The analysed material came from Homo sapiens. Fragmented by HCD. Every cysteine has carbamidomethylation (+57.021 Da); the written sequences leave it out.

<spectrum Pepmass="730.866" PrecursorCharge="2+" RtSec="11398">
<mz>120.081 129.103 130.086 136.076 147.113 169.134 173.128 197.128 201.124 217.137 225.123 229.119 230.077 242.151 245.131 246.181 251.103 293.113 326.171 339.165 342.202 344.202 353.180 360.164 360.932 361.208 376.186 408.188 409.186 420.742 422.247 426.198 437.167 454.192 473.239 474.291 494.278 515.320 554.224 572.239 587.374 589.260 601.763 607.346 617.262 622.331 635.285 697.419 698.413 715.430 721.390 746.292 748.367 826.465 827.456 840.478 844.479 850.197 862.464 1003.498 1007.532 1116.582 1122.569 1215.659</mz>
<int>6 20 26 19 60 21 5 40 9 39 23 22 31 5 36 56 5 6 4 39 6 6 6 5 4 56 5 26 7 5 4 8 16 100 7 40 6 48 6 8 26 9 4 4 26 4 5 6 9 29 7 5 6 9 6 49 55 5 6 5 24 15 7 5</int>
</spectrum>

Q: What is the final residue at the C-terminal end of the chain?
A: It is lysine (K).

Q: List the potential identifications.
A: (-17.03)-QLNDYEQLLDVK (prob. 99%)

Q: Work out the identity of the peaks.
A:
129.10 → y1-18
130.09 → y1-17
136.08 → imm Y
147.11 → y1
197.13 → a2
201.12 → internal LD-28
225.12 → b2
229.12 → internal LD
230.08 → internal ND
242.15 → internal QL
246.18 → y2
293.11 → internal YE
339.17 → b3
342.20 → internal LLD
361.21 → y3
426.20 → a4
437.17 → b4-17
454.19 → b4
474.29 → y4
587.37 → y5
589.26 → a5
617.26 → b5
697.42 → y6-18
698.41 → y6-17
715.43 → y6
746.29 → b6
826.47 → y7-18
827.46 → y7-17
844.48 → y7
1007.53 → y8
1122.57 → y9

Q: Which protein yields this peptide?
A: Lamin-B1 (LMNB1, P20700), residues 356 to 367.

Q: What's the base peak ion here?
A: At m/z 454.192 the ion is b4, which denotes the first 4 residues (QLND), charge 1+.

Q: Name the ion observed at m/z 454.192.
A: m/z 454.192 is b4: the first 4 residues (QLND), charge 1+.